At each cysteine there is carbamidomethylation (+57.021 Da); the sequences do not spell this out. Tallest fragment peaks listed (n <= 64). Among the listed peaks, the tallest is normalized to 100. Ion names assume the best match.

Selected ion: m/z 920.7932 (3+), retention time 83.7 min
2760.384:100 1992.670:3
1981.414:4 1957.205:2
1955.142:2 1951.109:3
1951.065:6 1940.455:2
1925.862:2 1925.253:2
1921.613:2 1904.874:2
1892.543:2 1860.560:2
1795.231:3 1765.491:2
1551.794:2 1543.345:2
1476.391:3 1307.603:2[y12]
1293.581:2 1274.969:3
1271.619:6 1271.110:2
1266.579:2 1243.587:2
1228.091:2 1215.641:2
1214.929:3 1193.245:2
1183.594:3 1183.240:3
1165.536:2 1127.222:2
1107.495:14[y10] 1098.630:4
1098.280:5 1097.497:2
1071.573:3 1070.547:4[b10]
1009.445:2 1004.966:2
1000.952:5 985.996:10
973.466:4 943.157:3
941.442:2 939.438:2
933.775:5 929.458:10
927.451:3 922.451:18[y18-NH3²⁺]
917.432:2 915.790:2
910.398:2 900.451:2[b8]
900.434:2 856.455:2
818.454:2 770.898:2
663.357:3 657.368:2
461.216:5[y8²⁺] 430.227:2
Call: QIDPFEAVGIIAAQSIGEPGTQMTMR (toss-up, 60%) or something else (toss-up, 40%)
Observed mass: 2759.358 Da

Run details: The analysed material came from Cuniculiplasma divulgatum. Sample conditions: strain: S5 (JCM 30642T); material: cells; medium: modified DSMZ medium 88. Proteins were digested with trypsin.